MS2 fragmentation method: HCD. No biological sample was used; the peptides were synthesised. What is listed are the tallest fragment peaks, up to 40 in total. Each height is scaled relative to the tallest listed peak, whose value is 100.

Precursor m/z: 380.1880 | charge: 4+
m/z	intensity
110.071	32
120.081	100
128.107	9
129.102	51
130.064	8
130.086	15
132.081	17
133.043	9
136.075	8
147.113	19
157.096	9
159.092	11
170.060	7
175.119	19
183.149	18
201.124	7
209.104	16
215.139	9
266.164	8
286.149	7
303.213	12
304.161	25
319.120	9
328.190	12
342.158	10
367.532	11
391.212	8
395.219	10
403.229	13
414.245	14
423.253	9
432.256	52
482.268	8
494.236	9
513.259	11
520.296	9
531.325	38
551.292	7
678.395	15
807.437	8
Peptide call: C(+57.02)WAHGVEFVERK, 99%
Molecular formula: C68H100N20O18S
Annotated peaks: {"110.071": "Imm-H", "120.081": "Imm-F", "129.102": "y1-18", "130.086": "y1-17", "133.043": "a1", "147.113": "y1", "157.096": "GV internal", "159.092": "Imm-W", "209.104": "AH internal", "266.164": "y4(2+)", "286.149": "ER internal", "303.213": "y2", "319.120": "a2", "367.532": "y9(3+)", "391.212": "y10(3+)", "395.219": "y6-18(2+)", "414.245": "y3-18", "432.256": "y3", "482.268": "y8(2+)", "531.325": "y4", "678.395": "y5", "807.437": "y6"}